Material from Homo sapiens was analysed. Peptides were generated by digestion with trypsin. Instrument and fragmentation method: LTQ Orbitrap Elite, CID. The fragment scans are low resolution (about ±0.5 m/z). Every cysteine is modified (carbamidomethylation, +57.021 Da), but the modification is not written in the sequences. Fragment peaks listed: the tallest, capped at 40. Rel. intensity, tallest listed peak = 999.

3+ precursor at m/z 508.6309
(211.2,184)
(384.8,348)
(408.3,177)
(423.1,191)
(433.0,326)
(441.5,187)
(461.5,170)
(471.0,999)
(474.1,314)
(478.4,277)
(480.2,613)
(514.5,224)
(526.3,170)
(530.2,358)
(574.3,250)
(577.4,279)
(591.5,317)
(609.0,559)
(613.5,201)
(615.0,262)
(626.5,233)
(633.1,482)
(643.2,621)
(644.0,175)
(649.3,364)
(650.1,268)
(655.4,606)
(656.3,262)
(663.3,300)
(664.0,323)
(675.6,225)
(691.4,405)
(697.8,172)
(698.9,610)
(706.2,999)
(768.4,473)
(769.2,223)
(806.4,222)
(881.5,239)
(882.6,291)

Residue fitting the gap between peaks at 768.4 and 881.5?
Here the gap is 113.1, a match for leucine or isoleucine (L/I) with its residue mass of 113.1.

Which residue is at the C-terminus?
Lysine (K)

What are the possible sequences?
KSSNLIILEEHLK
Posterior probability: 99%

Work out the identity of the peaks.
y4+ 526.3, y5+ 655.4, y6+ 768.4, y6++ 384.8, y7+ 881.5, y7++ 441.5, y12++ 698.9, b5+ 530.2, b6+ 643.2, b11++ 633.1, b6+ isotope 644.0, y5+ isotope 656.3, y6+ isotope 769.2

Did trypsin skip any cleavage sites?
1 skipped, after K1.